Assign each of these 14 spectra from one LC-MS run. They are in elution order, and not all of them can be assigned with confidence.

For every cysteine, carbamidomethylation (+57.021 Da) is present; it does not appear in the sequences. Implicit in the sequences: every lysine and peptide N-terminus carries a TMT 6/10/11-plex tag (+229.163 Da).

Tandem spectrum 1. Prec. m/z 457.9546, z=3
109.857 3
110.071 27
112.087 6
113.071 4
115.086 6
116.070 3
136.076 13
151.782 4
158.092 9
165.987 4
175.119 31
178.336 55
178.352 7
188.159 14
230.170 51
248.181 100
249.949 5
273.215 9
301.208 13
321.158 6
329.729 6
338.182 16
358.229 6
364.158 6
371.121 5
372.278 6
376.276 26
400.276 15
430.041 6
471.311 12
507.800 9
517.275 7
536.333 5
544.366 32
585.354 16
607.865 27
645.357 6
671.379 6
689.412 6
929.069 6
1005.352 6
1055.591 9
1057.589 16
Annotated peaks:
| m/z | ion |
|---|---|
| 230.170 | tag ion |
| 544.366 | y3 |
| 376.276 | y1 |
| 585.354 | b4 |
| 400.276 | b2 |
| 301.208 | b1 |
| 471.311 | b3 |
| 273.215 | a1 |
| 112.087 | imm R-17 |
| 372.278 | a2 |
| 536.333 | y8^2 |
Top hit: AVANSRPAK
Assignment confidence: 85%
Could also be: another sequence or form, probability 15%
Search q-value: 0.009
Measured neutral mass: 1370.842 Da
Order taken from the database: S5-R6, P7-A8

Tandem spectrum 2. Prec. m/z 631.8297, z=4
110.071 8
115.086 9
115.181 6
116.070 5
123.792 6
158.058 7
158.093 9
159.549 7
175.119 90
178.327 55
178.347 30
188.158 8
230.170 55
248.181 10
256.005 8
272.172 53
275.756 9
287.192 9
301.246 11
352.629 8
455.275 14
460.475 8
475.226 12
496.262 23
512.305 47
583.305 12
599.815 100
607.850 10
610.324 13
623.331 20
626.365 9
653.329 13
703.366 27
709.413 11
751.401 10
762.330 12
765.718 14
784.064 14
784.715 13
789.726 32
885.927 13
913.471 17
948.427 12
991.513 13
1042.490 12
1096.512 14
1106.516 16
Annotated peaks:
| m/z | ion |
|---|---|
| 175.119 | y1 |
| 230.170 | tag ion |
| 512.305 | b4 |
| 784.064 | b20^3 |
| 455.275 | b3 |
| 885.927 | y15-17^2 |
| 610.324 | b11^2 |
| 653.329 | y10^2 |
| 475.226 | y4 |
| 762.330 | y7 |
| 287.192 | b1 |
| 158.093 | y1-17 |
Top hit: GPAGPQGPRGDKGETGEQGDR
Assignment confidence: 90%
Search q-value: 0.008
Measured neutral mass: 2523.290 Da
Order taken from the database: P2-A3, P5-D11, K12-E14, T15-E17, Q18-D20

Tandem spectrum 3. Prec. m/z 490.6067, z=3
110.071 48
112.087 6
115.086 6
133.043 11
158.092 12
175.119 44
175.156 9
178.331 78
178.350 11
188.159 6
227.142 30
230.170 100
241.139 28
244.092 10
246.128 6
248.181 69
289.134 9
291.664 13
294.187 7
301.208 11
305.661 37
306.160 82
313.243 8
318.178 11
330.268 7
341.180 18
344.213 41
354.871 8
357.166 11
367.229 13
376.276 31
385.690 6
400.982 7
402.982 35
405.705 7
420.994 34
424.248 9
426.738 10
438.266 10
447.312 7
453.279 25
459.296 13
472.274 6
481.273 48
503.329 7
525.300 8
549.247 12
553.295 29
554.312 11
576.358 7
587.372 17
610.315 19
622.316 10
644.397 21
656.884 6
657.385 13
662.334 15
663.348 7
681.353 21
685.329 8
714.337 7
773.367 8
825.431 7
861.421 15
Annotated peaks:
| m/z | ion |
|---|---|
| 230.170 | tag ion |
| 110.071 | imm H |
| 376.276 | y1 |
| 553.295 | b3 |
| 644.397 | y4 |
| 587.372 | y3 |
| 367.229 | b1 |
| 133.043 | imm C(cam) |
| 357.166 | b4^2 |
| 424.248 | b2 |
| 525.300 | a3 |
| 294.187 | y3^2 |
Top hit: HGECIGPNK
Assignment confidence: 60%
Could also be: another sequence or form, probability 40%
Measured neutral mass: 1468.798 Da
Probable co-eluting peptide: NHEAQIQDMR [z=3] - y1 175.119, y2 306.160, b2 481.273, y4 549.247, b3 610.315, y5 662.334, b4 681.353, y7 861.421

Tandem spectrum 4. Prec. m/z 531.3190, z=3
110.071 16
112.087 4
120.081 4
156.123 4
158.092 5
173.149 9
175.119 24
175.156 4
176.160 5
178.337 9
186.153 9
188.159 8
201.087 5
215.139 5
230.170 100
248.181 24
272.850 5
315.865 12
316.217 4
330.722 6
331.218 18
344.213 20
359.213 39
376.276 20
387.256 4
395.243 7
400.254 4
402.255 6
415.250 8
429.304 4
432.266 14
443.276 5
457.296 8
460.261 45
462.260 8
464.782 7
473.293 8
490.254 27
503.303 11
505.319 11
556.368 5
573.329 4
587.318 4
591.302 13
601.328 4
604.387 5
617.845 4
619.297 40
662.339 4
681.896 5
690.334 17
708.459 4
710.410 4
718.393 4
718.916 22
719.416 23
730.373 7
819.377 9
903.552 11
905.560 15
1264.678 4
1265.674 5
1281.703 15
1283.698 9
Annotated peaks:
| m/z | ion |
|---|---|
| 230.170 | tag ion |
| 376.276 | y1 |
| 344.213 | b1 |
| 505.319 | y2 |
| 415.250 | b2 |
| 730.373 | b4 |
| 601.328 | b3 |
| 387.256 | a2 |
| 316.217 | a1 |
Top hit: NAWEKEK
Assignment confidence: 90%
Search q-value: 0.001
Measured neutral mass: 1590.935 Da
Order taken from the database: none

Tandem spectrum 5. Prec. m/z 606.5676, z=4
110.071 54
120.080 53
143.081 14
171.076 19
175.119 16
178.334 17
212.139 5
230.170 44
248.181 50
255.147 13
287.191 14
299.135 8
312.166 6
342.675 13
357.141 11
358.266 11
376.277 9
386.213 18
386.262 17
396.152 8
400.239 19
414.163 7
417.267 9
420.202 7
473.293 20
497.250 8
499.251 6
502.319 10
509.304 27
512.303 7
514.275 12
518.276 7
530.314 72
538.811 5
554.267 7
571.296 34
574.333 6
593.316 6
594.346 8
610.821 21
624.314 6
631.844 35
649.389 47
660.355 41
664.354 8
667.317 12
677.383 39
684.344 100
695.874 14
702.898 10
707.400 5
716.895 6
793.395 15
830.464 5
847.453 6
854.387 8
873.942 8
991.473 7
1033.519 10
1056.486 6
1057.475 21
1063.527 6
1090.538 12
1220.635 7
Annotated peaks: none
Top hit: no confident match
Measured neutral mass: 2422.241 Da

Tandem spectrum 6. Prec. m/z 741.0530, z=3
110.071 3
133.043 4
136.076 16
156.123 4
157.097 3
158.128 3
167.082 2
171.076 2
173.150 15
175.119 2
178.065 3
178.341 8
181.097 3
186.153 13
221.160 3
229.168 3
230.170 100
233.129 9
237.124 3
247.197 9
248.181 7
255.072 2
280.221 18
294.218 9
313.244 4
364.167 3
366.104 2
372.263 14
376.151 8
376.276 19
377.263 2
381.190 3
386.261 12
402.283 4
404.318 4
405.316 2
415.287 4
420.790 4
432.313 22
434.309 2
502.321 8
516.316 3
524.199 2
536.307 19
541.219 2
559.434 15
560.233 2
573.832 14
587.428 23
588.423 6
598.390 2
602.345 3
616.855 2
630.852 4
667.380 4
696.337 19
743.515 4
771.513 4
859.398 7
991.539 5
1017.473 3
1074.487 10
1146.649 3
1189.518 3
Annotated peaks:
| m/z | ion |
|---|---|
| 230.170 | tag ion |
| 587.428 | b1 |
| 376.276 | y1 |
| 696.337 | y3 |
| 536.307 | y2 |
| 136.076 | imm Y |
| 559.434 | a1 |
| 573.832 | b6^2 |
| 386.261 | b3^2 |
| 1074.487 | y7 |
| 294.218 | b1^2 |
| 376.151 | int. PYD |
| 859.398 | y4 |
| 630.852 | b8^2 |
| 771.513 | b3 |
| 133.043 | imm C(cam) |
| 743.515 | a3 |
| 602.345 | b7^2 |
| 1189.518 | y8 |
| 1017.473 | y6 |
| 1146.649 | b6 |
| 516.316 | b5^2 |
| 560.233 | int. PSPYD |
Top hit: KPSPYDGGTYCCK with an M+1 precursor
Assignment confidence: 90%
Measured neutral mass: 2220.137 Da (M+1 peak)
Order taken from the database: P2-S3, P4-Y5

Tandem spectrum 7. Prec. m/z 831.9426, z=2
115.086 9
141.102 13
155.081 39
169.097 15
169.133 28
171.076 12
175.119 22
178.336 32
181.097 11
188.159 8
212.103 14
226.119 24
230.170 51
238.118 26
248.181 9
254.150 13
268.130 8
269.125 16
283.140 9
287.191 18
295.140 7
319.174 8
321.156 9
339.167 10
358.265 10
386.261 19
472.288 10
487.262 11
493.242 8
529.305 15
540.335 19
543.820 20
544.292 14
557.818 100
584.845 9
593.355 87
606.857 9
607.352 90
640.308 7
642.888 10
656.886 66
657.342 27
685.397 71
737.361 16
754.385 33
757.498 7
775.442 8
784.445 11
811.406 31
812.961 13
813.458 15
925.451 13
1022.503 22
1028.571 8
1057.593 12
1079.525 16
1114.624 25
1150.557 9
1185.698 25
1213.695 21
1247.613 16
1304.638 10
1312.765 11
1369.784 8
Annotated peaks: none
Top hit: unassigned
Measured neutral mass: 1661.871 Da

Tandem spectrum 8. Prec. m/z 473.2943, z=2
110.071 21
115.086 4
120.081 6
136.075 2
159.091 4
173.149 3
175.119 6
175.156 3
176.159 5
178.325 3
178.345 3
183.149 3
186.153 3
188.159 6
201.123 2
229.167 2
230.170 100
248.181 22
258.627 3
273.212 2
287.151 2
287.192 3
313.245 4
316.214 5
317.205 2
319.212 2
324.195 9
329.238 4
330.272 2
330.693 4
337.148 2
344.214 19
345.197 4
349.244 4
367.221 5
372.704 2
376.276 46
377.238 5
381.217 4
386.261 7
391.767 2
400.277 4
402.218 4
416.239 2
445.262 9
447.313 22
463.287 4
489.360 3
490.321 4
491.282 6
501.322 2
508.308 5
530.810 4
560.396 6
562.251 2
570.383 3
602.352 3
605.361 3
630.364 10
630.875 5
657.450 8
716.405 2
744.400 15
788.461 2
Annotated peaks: none
Top hit: not identified
Measured neutral mass: 944.574 Da

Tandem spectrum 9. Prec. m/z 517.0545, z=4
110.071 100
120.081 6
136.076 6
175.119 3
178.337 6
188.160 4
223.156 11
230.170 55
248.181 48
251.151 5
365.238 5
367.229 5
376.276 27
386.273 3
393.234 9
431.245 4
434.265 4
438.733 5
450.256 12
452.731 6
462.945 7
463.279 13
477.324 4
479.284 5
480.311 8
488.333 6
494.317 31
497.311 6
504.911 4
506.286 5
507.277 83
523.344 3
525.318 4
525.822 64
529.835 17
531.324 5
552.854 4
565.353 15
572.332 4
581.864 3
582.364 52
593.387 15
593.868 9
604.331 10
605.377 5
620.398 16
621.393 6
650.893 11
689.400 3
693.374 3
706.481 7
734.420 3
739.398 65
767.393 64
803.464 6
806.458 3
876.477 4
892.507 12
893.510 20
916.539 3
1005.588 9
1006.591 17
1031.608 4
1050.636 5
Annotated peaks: none
Top hit: no peptide assigned
Measured neutral mass: 2064.189 Da

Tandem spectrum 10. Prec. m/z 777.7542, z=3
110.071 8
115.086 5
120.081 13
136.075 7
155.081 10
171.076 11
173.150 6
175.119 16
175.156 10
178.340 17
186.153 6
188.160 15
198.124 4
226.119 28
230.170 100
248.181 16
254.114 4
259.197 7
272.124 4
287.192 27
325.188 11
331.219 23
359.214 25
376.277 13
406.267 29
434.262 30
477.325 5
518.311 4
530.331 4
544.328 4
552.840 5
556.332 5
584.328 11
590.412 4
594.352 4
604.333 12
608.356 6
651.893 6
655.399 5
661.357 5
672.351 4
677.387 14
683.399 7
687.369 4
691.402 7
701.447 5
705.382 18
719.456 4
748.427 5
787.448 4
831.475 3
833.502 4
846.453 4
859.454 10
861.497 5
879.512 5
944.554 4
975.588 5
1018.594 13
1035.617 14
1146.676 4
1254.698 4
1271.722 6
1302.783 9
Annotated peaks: none
Top hit: unidentified
Measured neutral mass: 2330.241 Da

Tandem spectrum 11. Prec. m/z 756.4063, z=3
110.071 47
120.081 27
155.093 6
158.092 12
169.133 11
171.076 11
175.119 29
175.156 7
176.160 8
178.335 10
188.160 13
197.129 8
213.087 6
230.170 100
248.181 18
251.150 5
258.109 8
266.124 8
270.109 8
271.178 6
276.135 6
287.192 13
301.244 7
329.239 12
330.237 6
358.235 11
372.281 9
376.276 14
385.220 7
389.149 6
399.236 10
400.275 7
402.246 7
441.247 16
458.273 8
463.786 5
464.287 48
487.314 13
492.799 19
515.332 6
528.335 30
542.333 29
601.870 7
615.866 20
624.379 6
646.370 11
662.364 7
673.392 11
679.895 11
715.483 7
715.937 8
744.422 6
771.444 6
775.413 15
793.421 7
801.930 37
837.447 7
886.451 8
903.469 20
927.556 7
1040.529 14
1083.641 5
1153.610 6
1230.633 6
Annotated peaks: none
Top hit: unidentified
Measured neutral mass: 2266.197 Da
Several fragments fit a peptide of similar m/z: QKPDGVFQEDAPVIHQEMIGGLR [z=4] - y1 175.119, y4 402.246, y5 515.332, y6 646.370, b2 715.483, y7 775.413, y8 903.469, y9 1040.529, y10 1153.610

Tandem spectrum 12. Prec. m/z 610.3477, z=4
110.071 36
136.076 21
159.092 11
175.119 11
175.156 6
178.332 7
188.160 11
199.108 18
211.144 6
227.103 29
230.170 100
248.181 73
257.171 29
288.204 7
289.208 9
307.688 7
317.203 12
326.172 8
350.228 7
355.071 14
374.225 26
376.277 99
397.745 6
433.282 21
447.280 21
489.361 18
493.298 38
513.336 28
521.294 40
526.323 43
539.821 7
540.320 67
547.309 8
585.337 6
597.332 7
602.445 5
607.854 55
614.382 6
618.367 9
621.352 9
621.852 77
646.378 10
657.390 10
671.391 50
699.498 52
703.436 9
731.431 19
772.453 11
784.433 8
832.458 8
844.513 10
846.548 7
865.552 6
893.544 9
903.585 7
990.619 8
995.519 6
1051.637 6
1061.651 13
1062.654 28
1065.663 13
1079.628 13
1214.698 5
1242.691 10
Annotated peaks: none
Top hit: not identified
Measured neutral mass: 2437.362 Da

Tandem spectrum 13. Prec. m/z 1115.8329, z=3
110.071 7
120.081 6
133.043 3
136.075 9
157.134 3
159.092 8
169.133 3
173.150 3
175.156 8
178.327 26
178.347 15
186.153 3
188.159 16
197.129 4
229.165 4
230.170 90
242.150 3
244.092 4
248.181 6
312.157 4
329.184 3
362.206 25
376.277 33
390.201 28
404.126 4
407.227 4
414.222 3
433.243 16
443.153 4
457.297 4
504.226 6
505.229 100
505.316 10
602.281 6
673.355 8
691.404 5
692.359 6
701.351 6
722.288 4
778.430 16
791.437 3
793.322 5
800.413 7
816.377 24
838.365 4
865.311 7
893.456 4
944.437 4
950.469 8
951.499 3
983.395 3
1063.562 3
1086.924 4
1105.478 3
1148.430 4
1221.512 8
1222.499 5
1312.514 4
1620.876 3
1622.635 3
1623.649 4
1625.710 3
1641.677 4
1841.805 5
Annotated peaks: none
Top hit: no reliable match
Measured neutral mass: 3344.477 Da

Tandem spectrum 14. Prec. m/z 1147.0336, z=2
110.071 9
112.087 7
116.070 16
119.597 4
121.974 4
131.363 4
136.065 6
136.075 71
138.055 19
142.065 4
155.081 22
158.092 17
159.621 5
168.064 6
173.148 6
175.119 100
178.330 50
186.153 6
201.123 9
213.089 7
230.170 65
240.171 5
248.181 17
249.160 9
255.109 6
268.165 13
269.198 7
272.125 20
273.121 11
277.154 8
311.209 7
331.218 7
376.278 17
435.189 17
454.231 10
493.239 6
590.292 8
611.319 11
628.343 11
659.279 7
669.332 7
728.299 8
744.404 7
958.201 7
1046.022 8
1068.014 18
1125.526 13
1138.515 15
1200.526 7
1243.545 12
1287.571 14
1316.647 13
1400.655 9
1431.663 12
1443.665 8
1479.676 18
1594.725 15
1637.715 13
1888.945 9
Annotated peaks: none
Top hit: not identified
Measured neutral mass: 2292.053 Da

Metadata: The sample was taken from Homo sapiens. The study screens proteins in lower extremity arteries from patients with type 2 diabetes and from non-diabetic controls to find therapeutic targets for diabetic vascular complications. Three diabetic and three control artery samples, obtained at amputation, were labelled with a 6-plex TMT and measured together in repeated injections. Recorded for this sample: material: lower extremity artery. Digest: trypsin. The spectra come from TripleTOF 5600, and fragmentation was by HCD.